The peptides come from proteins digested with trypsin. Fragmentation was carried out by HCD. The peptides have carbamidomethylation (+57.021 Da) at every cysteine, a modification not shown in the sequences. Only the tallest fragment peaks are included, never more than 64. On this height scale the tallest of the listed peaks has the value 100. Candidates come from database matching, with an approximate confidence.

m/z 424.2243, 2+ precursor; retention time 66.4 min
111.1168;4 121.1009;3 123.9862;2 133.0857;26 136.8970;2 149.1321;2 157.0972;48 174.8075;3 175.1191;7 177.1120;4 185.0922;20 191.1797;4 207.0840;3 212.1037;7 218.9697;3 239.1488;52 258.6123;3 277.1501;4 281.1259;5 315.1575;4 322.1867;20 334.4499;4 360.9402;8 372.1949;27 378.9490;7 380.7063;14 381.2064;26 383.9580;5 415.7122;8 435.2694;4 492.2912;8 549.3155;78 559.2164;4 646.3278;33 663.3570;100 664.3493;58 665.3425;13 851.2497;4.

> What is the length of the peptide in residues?
Peptide length = 8 residues.

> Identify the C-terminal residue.
Arginine, i.e. R.

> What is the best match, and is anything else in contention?
SPNGGLFR - 99%

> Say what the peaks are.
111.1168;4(?) 121.1009;3(?) 123.9862;2(?) 133.0857;26(?) 136.8970;2(?) 149.1321;2(?) 157.0972;48(a2) 174.8075;3(?) 175.1191;7(y1) 177.1120;4(?) 185.0922;20(b2) 191.1797;4(?) 207.0840;3(?) 212.1037;7(int PN) 218.9697;3(?) 239.1488;52(?) 258.6123;3(?) 277.1501;4(?) 281.1259;5(b3-H2O) 315.1575;4(?) 322.1867;20(y2) 334.4499;4(?) 360.9402;8(?) 372.1949;27(y7-NH3^2) 378.9490;7(?) 380.7063;14(y7^2) 381.2064;26(?) 383.9580;5(?) 415.7122;8(precursor-NH3^2) 435.2694;4(y3) 492.2912;8(y4) 549.3155;78(y5) 559.2164;4(?) 646.3278;33(y6-NH3) 663.3570;100(y6) 664.3493;58(?) 665.3425;13(?) 851.2497;4(?).

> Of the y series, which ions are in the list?
y1, y2, y3, y4, y5, y6 and y7.

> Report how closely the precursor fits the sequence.
The calculated m/z is 424.2247, so the error is -0.9 ppm.

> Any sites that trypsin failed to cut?
None present.

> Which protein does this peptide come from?
Glutamate receptor ionotropic, delta-1 (GRID1, Q9ULK0), residues 970 to 977.